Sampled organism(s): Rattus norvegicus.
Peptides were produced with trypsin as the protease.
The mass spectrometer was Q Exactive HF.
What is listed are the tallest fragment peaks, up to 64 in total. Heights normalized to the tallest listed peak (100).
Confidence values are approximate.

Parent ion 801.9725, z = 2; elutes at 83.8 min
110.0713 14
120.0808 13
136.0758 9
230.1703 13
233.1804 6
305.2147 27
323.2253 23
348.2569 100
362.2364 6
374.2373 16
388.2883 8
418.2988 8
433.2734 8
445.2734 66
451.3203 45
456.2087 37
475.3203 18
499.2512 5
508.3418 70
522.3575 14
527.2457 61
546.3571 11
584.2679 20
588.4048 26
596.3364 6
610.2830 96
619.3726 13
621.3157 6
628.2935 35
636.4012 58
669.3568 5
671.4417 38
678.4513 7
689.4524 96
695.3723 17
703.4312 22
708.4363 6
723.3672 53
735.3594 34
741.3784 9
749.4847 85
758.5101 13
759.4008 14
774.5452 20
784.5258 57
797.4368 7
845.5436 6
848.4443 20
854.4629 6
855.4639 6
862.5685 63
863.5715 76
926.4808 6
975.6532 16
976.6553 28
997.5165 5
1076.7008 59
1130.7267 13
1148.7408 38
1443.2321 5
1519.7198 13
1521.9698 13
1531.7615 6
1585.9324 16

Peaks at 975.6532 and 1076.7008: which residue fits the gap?
The separation is 101.0476, consistent with threonine (T) at residue mass 101.0477.

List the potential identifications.
(tmtpro)-C(triox)ATILLQGK(tmtpro)
Estimated probability: 90%

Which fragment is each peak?
610.28 → b3-18
749.48 → y4
508.34 → y2
862.57 → y5
527.25 → b2
1076.70 → y7
636.40 → y3
723.37 → b4-18
451.32 → y1
456.21 → b1
628.29 → b3
305.21 → tag ion
975.65 → y6
619.37 → y3-17
741.38 → b4
855.46 → b5 iso1
854.46 → b5
845.54 → y5-17
499.25 → a2

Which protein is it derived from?
Sodium/potassium-transporting ATPase subunit alpha-3 (Atp1a3, P06687), residues 508 to 516.

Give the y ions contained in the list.
y1, y2, y3, y4, y5, y6 and y7.